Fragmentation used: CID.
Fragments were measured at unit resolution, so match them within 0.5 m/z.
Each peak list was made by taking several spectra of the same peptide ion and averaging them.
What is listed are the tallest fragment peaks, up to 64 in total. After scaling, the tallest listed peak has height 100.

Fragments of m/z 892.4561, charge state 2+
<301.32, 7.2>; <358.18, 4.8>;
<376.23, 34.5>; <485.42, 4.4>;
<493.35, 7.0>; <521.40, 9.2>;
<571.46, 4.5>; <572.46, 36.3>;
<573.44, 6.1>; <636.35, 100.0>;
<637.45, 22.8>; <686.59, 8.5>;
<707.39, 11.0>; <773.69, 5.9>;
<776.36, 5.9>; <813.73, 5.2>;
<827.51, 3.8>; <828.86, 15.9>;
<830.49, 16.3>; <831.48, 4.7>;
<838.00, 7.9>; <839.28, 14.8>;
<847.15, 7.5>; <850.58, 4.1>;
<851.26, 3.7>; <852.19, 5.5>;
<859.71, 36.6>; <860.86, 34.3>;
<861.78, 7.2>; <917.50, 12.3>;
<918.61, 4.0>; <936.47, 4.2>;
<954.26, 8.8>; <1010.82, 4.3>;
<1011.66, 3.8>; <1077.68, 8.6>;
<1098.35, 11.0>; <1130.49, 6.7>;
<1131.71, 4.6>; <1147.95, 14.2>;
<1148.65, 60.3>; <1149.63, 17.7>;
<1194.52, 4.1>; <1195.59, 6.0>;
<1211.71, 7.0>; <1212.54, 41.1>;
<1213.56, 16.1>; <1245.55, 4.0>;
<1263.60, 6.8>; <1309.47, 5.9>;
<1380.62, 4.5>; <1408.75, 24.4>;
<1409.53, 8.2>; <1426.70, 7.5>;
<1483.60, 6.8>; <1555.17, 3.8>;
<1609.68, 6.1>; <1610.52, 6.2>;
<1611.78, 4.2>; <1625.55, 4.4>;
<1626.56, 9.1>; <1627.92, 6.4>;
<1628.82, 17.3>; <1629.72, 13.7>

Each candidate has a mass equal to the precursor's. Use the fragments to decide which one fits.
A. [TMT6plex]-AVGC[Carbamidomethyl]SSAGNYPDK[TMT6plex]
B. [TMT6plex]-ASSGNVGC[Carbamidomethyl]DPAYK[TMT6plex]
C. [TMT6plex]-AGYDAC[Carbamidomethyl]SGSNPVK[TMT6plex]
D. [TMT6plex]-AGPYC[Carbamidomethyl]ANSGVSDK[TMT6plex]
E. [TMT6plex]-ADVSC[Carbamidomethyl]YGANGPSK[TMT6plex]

C, i.e. [TMT6plex]-AGYDAC[Carbamidomethyl]SGSNPVK[TMT6plex]. Counting the matched b and y ions gives 4 for A, 8 for B, 22 for C, 6 for D and 5 for E.

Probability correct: 99%
Fragment ions: b1 301.32, b2 358.18, y1 376.23, a3 493.35, b3 521.40, y3 572.46, y3 isotope 573.44, b4 636.35, b4 isotope 637.45, y4 686.59, b5 707.39, y5 773.69, y6 830.49, y6 isotope 831.48, y7 917.50, y7 isotope 918.61, b7-H2O 936.47, b7 954.26, y8 1077.68, b9 1098.35, y9-H2O 1130.49, y9 1148.65, y9 isotope 1149.63, b10-H2O 1194.52, b10-NH3 1195.59, b10 1212.54, b10 isotope 1213.56, y10-H2O 1245.55, y10 1263.60, b11 1309.47, a12 1380.62, b12 1408.75, y11 1426.70, y12 1483.60